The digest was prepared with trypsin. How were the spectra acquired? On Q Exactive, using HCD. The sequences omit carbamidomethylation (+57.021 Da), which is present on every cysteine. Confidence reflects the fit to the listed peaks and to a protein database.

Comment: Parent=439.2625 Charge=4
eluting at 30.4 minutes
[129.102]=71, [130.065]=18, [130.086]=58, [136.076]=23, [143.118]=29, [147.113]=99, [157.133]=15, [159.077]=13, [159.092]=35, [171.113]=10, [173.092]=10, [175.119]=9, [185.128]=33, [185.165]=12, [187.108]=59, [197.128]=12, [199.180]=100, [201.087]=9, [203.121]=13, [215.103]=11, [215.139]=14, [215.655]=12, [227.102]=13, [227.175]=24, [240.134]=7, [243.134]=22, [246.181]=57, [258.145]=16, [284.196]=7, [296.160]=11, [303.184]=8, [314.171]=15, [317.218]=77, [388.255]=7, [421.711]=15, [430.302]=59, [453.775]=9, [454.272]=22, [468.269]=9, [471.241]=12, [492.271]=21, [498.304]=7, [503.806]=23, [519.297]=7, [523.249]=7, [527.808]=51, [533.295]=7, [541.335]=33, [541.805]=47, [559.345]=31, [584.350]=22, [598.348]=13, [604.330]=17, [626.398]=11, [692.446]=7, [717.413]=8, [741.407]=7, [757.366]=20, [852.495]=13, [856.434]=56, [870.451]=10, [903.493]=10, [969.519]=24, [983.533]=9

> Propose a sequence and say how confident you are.
LIDRKPEMVIELAVK, probability 0.99

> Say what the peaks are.
* 199.180 = a2+
* 147.113 = y1+
* 317.218 = y3+
* 129.102 = y1-H2O+
* 430.302 = y4+
* 130.086 = y1-NH3+
* 246.181 = y2+
* 541.805 = b9++
* 541.335 = y5-H2O+
* 185.128 = internal LA
* 559.345 = y5+
* 143.118 = internal AV-CO
* 227.175 = b2+
* 243.134 = internal IE
* 492.271 = b8++
* 157.133 = internal LA-CO
* 314.171 = internal ELA
* 215.139 = internal IE-CO
* 227.102 = internal PE
* 852.495 = b7+
* 598.348 = b10++
* 215.655 = y4++
* 296.160 = internal ELA-H2O
* 626.398 = b5+
* 171.113 = internal AV
* 983.533 = b8+
* 533.295 = b9-NH3++
* 284.196 = internal LAV
* 498.304 = b4+

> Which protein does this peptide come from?
Large ribosomal subunit protein uL13 (rplM, B6ELJ5), residues 92 to 106.

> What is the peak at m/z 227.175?
Ion b2+ is the peak at m/z 227.175: the first 2 residues (LI), charge 1+.

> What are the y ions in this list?
y1, y2, y3, y4 and y5.